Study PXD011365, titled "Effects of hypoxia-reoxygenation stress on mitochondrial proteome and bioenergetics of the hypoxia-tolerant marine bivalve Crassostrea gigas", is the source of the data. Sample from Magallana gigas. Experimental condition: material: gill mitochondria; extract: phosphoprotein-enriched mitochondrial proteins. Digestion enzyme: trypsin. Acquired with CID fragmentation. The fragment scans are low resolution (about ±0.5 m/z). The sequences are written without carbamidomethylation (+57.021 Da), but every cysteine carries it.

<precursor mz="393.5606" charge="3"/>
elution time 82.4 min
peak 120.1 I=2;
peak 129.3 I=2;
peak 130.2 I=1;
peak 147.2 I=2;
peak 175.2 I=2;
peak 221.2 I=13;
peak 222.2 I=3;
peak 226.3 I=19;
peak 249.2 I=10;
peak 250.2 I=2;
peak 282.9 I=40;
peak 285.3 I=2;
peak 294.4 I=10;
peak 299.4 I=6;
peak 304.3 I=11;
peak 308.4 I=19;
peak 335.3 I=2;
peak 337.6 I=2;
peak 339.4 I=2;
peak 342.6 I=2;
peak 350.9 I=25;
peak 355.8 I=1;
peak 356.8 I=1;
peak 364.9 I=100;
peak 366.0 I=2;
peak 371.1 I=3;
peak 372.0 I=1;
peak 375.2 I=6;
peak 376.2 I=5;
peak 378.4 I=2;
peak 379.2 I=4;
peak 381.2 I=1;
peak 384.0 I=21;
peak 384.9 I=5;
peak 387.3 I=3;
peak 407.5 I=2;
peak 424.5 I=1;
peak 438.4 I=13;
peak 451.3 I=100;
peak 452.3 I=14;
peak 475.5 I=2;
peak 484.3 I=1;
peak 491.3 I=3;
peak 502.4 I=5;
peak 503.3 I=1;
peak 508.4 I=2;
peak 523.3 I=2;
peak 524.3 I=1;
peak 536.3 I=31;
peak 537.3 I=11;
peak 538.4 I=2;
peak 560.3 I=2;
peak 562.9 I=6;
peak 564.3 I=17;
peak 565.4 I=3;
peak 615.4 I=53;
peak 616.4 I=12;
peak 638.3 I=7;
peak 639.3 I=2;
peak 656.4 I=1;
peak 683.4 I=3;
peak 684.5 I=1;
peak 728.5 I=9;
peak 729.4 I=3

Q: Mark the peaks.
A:
  226.3 y3++
  282.9 y4++
  304.3 y2+ or b2+
  308.4 b5++
  364.9 b6++
  438.4 y7++ or b7++
  451.3 y3+
  452.3 y3+ iso1
  502.4 b4+
  503.3 b4+ iso1
  564.3 y4+
  565.4 y4+ iso1
  615.4 b5+
  616.4 b5+ iso1
  728.5 b6+
  729.4 b6+ iso1

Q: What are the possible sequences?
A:
* FRPTLIFER (0.99)

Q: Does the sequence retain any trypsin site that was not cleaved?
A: The peptide contains none.